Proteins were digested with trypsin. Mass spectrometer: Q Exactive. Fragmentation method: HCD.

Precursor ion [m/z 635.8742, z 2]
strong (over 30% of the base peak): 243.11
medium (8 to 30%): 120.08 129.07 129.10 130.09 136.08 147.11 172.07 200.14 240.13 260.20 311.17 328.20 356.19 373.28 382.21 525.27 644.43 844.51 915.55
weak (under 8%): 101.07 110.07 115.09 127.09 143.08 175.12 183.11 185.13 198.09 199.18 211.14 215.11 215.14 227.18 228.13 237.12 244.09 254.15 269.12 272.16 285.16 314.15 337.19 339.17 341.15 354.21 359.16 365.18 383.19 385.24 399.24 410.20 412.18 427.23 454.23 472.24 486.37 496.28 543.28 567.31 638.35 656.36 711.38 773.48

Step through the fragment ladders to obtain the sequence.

The uncharged mass of the precursor at m/z 635.8742 (2+) is 1269.734 Da.

Beginning at water plus a proton (19.018), read the y ions from the C-terminus:
y1 147.11: +128.09 = K
y2 260.20: +113.09 = L/I
y3 373.28: +113.08 = L/I
y4 486.37: +113.09 = L/I
y6 644.43: +158.06 = perhaps A + S, or G + T (order unknown)
y7 773.48: +129.05 = E
y8 844.51: +71.03 = A
y9 915.55: +71.04 = A
MH+ exceeds the last y ion by 355.19, corresponding to residues not identified by this step

In the b series, reading runs from the N-terminus and begins at a proton (1.007):
b? 129.07: +128.06 = perhaps Q, or A + G (order unknown)
b? 243.11: +114.04 = N
b? 356.19: +113.08 = L/I
b? 427.23: +71.04 = A

That gives [gap 128.06]NLAAE[gap 158.06]LLLK; these steps do not settle the rest. L is written for L/I.

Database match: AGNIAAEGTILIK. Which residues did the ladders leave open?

AG weighs 128.059, for the gap of 128.06.
GT weighs 158.069, for the gap of 158.06.
The whole peptide comes to 1269.729 Da, against 1269.734 measured.

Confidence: almost certain, 99%
Peak identities:
* 243.11 = b3
* 328.20 = a4
* 915.55 = y9
* 200.14 = internal NI-28
* 147.11 = y1
* 129.07 = b2
* 844.51 = y8
* 373.28 = y3
* 129.10 = y1-18
* 130.09 = y1-17
* 356.19 = b4
* 260.20 = y2
* 172.07 = internal GN
* 644.43 = y6
* 410.20 = b5-17
* 339.17 = b4-17
* 773.48 = y7
* 143.08 = internal AA
* 254.15 = internal GTI-18
* 228.13 = internal NI
* 285.16 = internal GNI
* 101.07 = a2
* 385.24 = internal GTIL
* 272.16 = internal GTI
* 215.11 = a3
* 427.23 = b5
* 486.37 = y4
* 115.09 = internal AA-28
* 185.13 = internal IA
* 227.18 = internal IL
* 399.24 = a5
* 199.18 = internal IL-28
* 215.14 = internal TI
* 359.16 = internal AEGT